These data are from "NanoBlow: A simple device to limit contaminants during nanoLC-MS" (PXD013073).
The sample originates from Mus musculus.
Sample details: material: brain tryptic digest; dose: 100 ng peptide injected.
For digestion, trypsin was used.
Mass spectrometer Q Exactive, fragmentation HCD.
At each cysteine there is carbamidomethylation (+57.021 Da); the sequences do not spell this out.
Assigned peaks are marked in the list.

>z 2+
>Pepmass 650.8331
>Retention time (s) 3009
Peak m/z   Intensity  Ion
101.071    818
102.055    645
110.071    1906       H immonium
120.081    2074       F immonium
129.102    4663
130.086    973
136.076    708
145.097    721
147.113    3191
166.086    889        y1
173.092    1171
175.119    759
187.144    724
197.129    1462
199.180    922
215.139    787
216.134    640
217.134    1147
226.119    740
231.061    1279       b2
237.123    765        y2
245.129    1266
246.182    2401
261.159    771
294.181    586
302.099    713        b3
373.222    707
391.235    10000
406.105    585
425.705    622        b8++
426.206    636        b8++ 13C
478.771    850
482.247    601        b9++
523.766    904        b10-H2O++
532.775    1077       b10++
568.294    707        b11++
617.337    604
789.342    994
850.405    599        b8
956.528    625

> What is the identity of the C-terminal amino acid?
Phenylalanine, F.

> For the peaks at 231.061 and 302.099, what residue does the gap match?
Measured gap 71.038 versus residue mass 71.037: a match to alanine (A).

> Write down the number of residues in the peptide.
12 residues long.

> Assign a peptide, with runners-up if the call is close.
DDASKPVHLTAF 0.99

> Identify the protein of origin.
Large ribosomal subunit protein uL3 (Rpl3, P27659), residues 35 to 46.

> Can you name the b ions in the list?
b2, b3, b8, b9, b10 and b11.

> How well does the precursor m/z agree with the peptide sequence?
m/z calculated: 650.8302. Resulting error: +4.4 ppm.